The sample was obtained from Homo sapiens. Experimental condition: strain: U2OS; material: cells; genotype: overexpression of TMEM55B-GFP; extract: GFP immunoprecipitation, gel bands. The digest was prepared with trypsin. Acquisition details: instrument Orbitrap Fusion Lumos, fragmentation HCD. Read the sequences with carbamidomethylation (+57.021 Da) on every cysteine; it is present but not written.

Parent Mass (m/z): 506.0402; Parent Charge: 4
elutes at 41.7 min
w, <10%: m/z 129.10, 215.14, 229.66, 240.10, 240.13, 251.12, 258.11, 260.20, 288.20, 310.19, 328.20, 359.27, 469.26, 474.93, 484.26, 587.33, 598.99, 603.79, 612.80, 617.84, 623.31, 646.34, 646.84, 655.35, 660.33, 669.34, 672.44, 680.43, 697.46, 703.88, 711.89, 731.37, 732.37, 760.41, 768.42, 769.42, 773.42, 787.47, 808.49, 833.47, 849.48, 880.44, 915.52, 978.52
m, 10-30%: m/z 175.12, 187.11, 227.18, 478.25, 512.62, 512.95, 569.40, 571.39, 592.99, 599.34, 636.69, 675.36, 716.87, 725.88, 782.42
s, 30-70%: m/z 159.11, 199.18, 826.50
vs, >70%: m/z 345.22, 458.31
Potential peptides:
1) LLEKDIHEKQDTLIGLR [secure]
Calculated mass: 2020.1317 Da
Mass error: +0.0 ppm
Bonds covered: 15 of 16
Protein match: RUN and FYVE domain-containing protein 2 (RUFY2, Q8WXA3)
Measured neutral mass: 2020.132 Da
Annotation: 175.12 (y1), 199.18 (a2), 215.14 (int(TL)), 227.18 (b2), 229.66 (y4 2+), 288.20 (y2), 328.20 (y3-NH3), 345.22 (y3), 458.31 (y4), 484.26 (b12 3+), 571.39 (y5), 598.99 (y15 3+), 599.34 (b5), 617.84 (b10 2+), 636.69 (y16 3+), 672.44 (y6), 675.36 (b11 2+), 716.87 (b12-H2O 2+), 725.88 (b12 2+), 760.41 (y13-H2O 2+), 769.42 (y13 2+), 773.42 (b13-H2O 2+), 782.42 (b13 2+), 787.47 (y7), 833.47 (y14 2+), 849.48 (b7), 915.52 (y8), 978.52 (b8)